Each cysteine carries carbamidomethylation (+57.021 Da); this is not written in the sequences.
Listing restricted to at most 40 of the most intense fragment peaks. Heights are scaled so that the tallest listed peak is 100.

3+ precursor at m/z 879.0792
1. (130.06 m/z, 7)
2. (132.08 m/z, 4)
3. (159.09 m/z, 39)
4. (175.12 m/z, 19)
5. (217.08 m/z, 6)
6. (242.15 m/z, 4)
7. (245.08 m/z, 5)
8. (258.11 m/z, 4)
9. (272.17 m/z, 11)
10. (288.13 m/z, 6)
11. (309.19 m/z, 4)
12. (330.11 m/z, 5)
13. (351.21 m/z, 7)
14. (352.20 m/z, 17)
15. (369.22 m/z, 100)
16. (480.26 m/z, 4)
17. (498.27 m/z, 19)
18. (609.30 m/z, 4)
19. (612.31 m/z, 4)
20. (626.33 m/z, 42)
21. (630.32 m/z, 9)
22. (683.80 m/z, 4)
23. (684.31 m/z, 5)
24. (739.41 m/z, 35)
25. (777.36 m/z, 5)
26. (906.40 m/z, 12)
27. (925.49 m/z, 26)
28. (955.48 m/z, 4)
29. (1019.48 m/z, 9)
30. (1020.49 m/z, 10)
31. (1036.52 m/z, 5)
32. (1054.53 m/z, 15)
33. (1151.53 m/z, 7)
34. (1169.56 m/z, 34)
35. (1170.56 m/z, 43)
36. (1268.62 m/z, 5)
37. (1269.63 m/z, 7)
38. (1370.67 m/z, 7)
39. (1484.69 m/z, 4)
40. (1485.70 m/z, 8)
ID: WTDKVM(ox)ELMDTVDEWIQEPPR as its M+1 isotope
Est. probability: 0.90
Other contenders: n/a
Modifications: oxidation on M6
Share of listed intensity explained: 94%
Bonds covered: 16 of 20
Measured neutral mass: 2634.216 Da (M+1 peak)
Order not fixed by the main ion series: W1-T2, D3-V5, D10-T11
Ion assignments: 159.09 -> immonium W; 175.12 -> y1; 217.08 -> internal TD; 242.15 -> internal IQ; 245.08 -> internal DE; 258.11 -> internal QE; 272.17 -> y2; 288.13 -> b2; 351.21 -> y3-18; 352.20 -> y3-17; 369.22 -> y3; 480.26 -> y4-18; 498.27 -> y4; 609.30 -> y5-17; 612.31 -> b5-18; 626.33 -> y5; 630.32 -> b5; 683.80 -> b11^2; 684.31 -> b11^2+i; 739.41 -> y6; 777.36 -> b6; 906.40 -> b7; 925.49 -> y7; 955.48 -> b8-64; 1019.48 -> b8; 1020.49 -> b8+i; 1036.52 -> y8-18; 1054.53 -> y8; 1169.56 -> y9; 1170.56 -> y9+i; 1268.62 -> y10; 1269.63 -> y10+i; 1484.69 -> y12; 1485.70 -> y12+i

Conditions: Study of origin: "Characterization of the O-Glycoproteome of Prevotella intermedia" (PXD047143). Taxon: Prevotella intermedia ATCC 25611 = DSM 20706. Conditions of this sample: strain: ATCC 25611. Enzyme used for proteolysis: trypsin. Which instrument? Orbitrap Fusion Lumos.